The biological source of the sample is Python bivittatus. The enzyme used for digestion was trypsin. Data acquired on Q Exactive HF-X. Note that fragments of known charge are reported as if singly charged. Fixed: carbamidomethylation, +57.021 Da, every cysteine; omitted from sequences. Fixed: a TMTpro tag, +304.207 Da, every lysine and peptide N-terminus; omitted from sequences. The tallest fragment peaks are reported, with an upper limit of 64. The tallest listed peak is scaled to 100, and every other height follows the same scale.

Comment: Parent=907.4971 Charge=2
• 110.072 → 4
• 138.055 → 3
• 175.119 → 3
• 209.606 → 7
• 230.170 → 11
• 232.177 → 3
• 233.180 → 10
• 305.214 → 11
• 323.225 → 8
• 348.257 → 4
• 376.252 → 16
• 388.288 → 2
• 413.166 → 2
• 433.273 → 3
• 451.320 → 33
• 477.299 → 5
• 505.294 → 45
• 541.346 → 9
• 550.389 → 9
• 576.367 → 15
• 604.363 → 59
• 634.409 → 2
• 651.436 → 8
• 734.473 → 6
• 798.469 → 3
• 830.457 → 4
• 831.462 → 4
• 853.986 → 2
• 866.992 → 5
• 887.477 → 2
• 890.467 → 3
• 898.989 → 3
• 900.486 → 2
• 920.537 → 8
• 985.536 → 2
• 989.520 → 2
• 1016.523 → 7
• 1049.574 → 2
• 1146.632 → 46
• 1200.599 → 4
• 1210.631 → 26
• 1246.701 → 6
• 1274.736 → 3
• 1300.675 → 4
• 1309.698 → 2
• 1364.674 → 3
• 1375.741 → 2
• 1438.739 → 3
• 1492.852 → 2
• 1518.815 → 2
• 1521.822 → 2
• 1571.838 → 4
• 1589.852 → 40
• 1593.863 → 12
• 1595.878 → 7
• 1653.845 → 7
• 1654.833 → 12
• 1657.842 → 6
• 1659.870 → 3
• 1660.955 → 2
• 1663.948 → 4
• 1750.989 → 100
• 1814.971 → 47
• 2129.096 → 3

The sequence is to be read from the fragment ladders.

Precursor neutral mass is 1812.980 Da (m/z 907.4971, charge state 2+).

y series read C-terminus first; origin at water plus a proton (19.018):
y1 451.320: +432.302 = K(+304.21)
y2 550.389: +99.069 = V
y3 651.436: +101.047 = T
y4 798.469: +147.033 = M(+15.99)
y? 1210.631: +412.162 = a stretch that the mass alone does not identify
y? 1309.698: +99.067 = V
y? 1438.739: +129.041 = E
What remains between the final y ion and the whole peptide (MH+)? 375.25 = A with the terminal +304.21

b series, read from the N-terminus, beginning at a proton (1.007):
b1 376.252: +375.245 = A with the terminal +304.21
b2 505.294: +129.042 = E
b3 604.363: +99.069 = V
b5 830.457: +226.094 = a gap consistent with E + P
b6 887.477: +57.020 = G
b7 1016.523: +129.046 = E

Combined: AEV<226.094>GEM(ox)TVK. These steps give only the mass of each gap.

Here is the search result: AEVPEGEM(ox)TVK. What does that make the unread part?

The gap of 226.094 is PE, calculated 226.095.
Peptide mass: 1812.979 Da (calculated).

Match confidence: firm, 99%
Labelled peaks: y1 = 451.320, y2 = 550.389, y3 = 651.436, y4 = 798.469, y8 = 1210.631, y9 = 1309.698, y10 = 1438.739, b1 = 376.252, b2 = 505.294, b3 = 604.363, b5 = 830.457, b6 = 887.477, b7 = 1016.523, y3-NH3 = 634.409, y4-CH4SO = 734.473, y6-CH4SO = 920.537, y7-CH4SO = 1049.574, y8-CH4SO = 1146.632, b9-CH4SO = 1200.599, a1 = 348.257, a2 = 477.299, a3 = 576.367, parent-NH3++ = 898.989, internal PEGE = 413.166, whole tag = 305.214, b5 isotope = 831.462